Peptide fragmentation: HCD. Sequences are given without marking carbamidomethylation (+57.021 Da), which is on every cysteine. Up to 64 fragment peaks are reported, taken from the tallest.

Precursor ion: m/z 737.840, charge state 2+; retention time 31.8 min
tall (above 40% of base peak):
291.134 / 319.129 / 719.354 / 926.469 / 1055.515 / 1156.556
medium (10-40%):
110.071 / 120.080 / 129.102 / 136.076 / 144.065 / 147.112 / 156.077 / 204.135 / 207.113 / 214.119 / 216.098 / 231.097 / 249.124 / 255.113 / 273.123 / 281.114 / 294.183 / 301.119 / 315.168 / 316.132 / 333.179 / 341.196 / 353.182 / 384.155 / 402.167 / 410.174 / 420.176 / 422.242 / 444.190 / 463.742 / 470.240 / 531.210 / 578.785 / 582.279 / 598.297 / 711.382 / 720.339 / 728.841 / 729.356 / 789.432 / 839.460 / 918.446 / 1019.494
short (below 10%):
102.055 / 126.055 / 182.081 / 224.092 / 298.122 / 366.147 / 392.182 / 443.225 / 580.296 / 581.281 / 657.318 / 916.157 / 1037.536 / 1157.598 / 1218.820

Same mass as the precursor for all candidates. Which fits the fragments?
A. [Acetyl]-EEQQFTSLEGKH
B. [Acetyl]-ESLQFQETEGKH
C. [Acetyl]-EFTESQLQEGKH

[Acetyl]-EFTESQLQEGKH, candidate C.

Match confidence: 99%
Annotation: 102.055: E immonium | 110.071: H immonium | 120.080: F immonium | 144.065: a1 | 156.077: y1 | 216.098: internal SQ | 231.097: internal TE | 249.124: internal FT | 291.134: a2 | 301.119: b2-H2O | 315.168: internal EGK | 319.129: b2 | 341.196: y3 | 392.182: a3 | 402.167: b3-H2O | 420.176: b3 | 443.225: internal QEGK | 463.742: y8 2+ | 470.240: y4 | 531.210: b4-H2O | 578.785: y10 2+ | 598.297: y5 | 711.382: y6 | 728.841: parent-H2O 2+ | 926.469: y8 | 1055.515: y9 | 1156.556: y10